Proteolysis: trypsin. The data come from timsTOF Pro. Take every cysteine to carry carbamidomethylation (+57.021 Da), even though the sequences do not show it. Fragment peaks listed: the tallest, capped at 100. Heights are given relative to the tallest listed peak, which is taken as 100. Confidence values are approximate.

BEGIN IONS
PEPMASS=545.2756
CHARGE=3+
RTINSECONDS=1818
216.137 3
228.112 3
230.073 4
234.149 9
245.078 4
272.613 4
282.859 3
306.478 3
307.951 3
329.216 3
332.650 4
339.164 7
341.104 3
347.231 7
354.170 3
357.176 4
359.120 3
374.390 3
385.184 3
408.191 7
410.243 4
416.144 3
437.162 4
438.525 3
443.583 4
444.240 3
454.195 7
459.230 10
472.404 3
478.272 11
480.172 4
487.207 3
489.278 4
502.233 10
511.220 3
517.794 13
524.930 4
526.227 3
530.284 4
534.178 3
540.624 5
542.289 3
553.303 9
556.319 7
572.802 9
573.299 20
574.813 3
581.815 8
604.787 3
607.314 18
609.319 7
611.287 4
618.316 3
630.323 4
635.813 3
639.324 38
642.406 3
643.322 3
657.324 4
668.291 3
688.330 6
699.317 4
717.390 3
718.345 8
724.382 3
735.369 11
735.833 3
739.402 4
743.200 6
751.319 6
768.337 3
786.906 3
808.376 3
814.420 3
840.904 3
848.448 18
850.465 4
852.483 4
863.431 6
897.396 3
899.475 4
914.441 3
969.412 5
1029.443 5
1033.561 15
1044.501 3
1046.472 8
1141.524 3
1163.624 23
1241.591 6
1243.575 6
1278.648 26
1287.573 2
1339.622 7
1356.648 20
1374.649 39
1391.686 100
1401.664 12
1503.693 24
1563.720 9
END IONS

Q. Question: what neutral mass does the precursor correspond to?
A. That works out to 1632.805 Da: (m/z − 1.00728) × 3.

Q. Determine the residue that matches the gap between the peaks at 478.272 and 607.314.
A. Spacing 129.042 -> glutamate (E), residue mass 129.043.

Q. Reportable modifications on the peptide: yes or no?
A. No, none.

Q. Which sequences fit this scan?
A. ELNDEGKIQEMISK, high

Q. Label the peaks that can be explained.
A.
ion	m/z
y2-H2O	216.137
y2	234.149
internal DE	245.078
y3-H2O	329.216
b3-H2O	339.164
y3	347.231
b3	357.176
internal NDE	359.120
internal NDEG	416.144
b4-H2O	454.195
y4	478.272
internal IQEM	502.233
y10-H2O++	572.802
y10-NH3++	573.299
y10++	581.815
y5	607.314
y11-H2O++	630.323
y11++	639.324
y6-NH3	718.345
y6	735.369
b13-NH3++	735.833
b7-H2O	768.337
y7	848.448
y9	1033.561
b11	1287.573
y12-NH3	1374.649
y12	1391.686

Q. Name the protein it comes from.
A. Hypothetical lipoprotein (Fjoh_4673, A5FAT9), residues 82 to 95.

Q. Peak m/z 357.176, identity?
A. The signal at m/z 357.176 corresponds to b3, namely the first 3 residues (ELN), charge 1+.

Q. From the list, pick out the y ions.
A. y2, y3, y4, y5, y6, y7, y9, y10, y11 and y12.